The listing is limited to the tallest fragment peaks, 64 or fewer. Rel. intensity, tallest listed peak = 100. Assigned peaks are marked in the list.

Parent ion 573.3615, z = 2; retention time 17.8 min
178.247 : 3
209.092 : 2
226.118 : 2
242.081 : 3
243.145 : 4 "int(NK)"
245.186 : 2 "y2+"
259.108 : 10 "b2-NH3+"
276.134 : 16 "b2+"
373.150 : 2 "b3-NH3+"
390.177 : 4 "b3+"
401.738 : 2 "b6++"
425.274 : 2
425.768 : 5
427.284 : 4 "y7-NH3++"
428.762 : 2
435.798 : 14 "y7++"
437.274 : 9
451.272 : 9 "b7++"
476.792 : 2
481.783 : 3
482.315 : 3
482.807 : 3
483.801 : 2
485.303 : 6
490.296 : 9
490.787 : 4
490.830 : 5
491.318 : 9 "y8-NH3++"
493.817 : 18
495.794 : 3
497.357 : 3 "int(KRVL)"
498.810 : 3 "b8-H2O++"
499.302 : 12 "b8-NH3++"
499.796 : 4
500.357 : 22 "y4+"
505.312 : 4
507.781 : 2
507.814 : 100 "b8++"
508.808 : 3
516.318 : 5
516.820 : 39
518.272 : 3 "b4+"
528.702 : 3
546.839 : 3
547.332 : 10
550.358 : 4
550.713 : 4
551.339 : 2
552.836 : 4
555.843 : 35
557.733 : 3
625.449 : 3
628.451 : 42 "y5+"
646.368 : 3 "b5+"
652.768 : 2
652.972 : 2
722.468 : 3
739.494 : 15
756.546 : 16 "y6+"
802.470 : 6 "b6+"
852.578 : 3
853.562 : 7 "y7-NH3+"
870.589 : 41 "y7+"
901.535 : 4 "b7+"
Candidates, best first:
1. FQNKKRVLL, very strong
Elemental formula: C53H92N16O12
Precursor mass error: +0.3 ppm
Intensity explained: 59%
Backbone bonds with an ion: 7 of 8
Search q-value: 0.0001
Measured neutral mass: 1144.708 Da
Residues whose order the peaks leave open: F1-Q2

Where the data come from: The sample was taken from Homo sapiens. The sample: material: CD34-enriched hematopoietic progenitor cells from mobilized blood; clinical group: benign (no hematological malignancy); extract: HLA class I peptides (W6/32 immunoaffinity); method: nano-LC-MS/MS, Orbitrap Fusion Lumos, CID, positive. The peptides were not produced by a protease digestion step. Peptides were fragmented with CID.